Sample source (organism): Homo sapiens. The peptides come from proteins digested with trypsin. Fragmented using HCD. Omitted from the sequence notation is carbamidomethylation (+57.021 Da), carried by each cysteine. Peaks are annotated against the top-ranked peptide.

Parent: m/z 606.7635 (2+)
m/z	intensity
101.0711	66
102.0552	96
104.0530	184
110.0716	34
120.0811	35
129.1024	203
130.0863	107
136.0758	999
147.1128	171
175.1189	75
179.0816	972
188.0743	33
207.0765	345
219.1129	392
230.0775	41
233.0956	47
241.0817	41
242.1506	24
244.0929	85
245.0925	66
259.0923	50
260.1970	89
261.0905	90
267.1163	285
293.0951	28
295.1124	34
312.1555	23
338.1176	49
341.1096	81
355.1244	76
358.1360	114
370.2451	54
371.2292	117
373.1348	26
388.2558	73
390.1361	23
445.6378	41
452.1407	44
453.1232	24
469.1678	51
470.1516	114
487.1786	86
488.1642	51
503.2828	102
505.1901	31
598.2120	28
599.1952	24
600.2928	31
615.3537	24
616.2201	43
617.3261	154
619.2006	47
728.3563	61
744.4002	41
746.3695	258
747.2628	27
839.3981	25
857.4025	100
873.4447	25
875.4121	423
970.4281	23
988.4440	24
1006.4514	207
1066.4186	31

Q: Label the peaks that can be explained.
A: {"y1 +K": 147.1128, "y2 +L": 260.1970, "y3 +Q": 388.2558, "y4 +D": 503.2828, "y5 +N": 617.3261, "y6 +E": 746.3695, "y7 +E": 875.4121, "y8 +M": 1006.4514, "b1 +(carb)-Y": 207.0765, "b2 +M": 338.1176, "b8": 1066.4186, "y1-H2O": 129.1024, "y1-NH3": 130.0863, "y3-H2O": 370.2451, "y3-NH3": 371.2292, "y6-H2O": 728.3563, "y7-H2O": 857.4025, "y8-H2O": 988.4440, "a1": 179.0816, "int ND": 230.0775, "int ME-CO": 233.0956, "int EE-H2O": 241.0817, "int QL": 242.1506, "int EN": 244.0929, "int EE": 259.0923, "int ME": 261.0905, "int EEN-H2O": 355.1244, "int NDQ": 358.1360, "int EEN": 373.1348, "int MEE": 390.1361, "int ENDQ": 487.1786, "int EEND": 488.1642, "imm(Q)": 101.0711, "imm(E)": 102.0552, "imm(M)": 104.0530, "imm(Y)": 136.0758}

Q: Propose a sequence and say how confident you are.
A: (carb)-YMEENDQLK (secure, 99%)

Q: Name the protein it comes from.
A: B-cell receptor-associated protein 31 (BCAP31, P51572), residues 150 to 158.

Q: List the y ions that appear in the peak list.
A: y1, y2, y3, y4, y5, y6, y7 and y8.

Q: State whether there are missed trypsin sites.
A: No, none.

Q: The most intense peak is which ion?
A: At m/z 136.0758 the ion is imm(Y), which denotes the immonium ion of tyrosine.